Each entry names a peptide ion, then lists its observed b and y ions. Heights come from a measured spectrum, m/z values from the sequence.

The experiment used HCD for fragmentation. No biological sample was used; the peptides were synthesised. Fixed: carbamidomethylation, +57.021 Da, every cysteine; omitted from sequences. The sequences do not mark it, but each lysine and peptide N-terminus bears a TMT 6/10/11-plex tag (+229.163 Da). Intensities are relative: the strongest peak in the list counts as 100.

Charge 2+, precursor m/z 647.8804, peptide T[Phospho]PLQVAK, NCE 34
```text
919.485,2 [b6]
884.577,100 [y6]
848.448,3 [b5]
787.524,7 [y5]
749.380,3 [b4]
674.440,16 [y4]
546.381,23 [y3]
447.313,30 [y2]
442.792,3 [y6(2+)]
411.184,73 [b1]
376.276,26 [y1]
```

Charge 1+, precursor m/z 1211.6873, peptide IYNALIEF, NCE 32
```text
1046.608,23 [b7]
917.566,45 [b6]
804.482,100 [b5]
691.398,88 [b4]
620.361,54 [b3]
506.318,27 [b2]
343.254,41 [b1]
```

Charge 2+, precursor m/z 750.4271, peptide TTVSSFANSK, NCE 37
```text
1169.636,20 [y9]
1124.578,23 [b9]
1068.589,17 [y8]
1037.547,18 [b8]
969.520,61 [y7]
923.504,28 [b7]
882.488,16 [y6]
852.466,20 [b6]
795.456,30 [y5]
705.398,25 [b5]
648.388,38 [y4]
618.366,22 [b4]
577.351,39 [y3]
531.334,42 [b3]
463.308,38 [y2]
432.266,65 [b2]
376.276,100 [y1]
331.218,53 [b1]
```

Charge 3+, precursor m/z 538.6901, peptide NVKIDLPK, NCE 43
```text
1028.651,11 [b5]
814.524,6 [y5]
800.539,3 [b3]
701.440,10 [y4]
635.929,7 [y7(2+)]
619.897,2 [b7(2+)]
586.413,36 [y3]
571.371,11 [b6(2+)]
514.829,100 [b5(2+)]
473.328,54 [y2]
457.315,5 [b4(2+)]
443.282,8 [b2]
400.773,12 [b3(2+)]
376.276,33 [y1]
344.213,18 [b1]
237.168,1 [y2(2+)]
```

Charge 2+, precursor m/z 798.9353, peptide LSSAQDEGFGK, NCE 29
```text
1254.616,47 [y10]
1167.584,19 [y9]
1164.573,13 [b9]
1080.552,13 [y8]
1017.505,7 [b8]
1009.515,14 [y7]
960.484,30 [b7]
881.457,26 [y6]
831.441,100 [b6]
766.430,94 [y5]
716.414,22 [b5]
637.387,43 [y4]
588.355,19 [b4]
580.366,8 [y3]
517.318,23 [b3]
433.297,28 [y2]
430.286,27 [b2]
376.276,15 [y1]
343.254,61 [b1]
```

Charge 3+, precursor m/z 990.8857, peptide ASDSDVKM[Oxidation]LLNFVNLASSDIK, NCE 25
```text
1436.795,22 [y11]
1322.752,14 [y10]
1298.191,22 [b20(2+)]
1241.649,70 [b19(2+)]
1234.695,41 [y18(2+)]
1184.135,8 [b18(2+)]
1175.683,32 [y9]
1140.619,22 [b17(2+)]
1133.666,41 [y16(2+)]
1097.103,59 [b16(2+)]
1084.132,8 [y15(2+)]
1076.615,73 [y8]
1061.585,84 [b15(2+)]
1005.043,43 [b14(2+)]
962.572,38 [y7]
948.021,81 [b13(2+)]
898.487,57 [b12(2+)]
849.488,78 [y6]
824.953,38 [b11(2+)]
778.451,76 [y5]
767.931,54 [b10(2+)]
711.389,27 [b9(2+)]
705.325,49 [b5]
691.419,30 [y4]
654.847,5 [b8(2+)]
604.387,19 [y3]
581.329,14 [b7(2+)]
503.266,49 [b3]
489.360,100 [y2]
376.276,43 [y1]
301.207,8 [b1]
```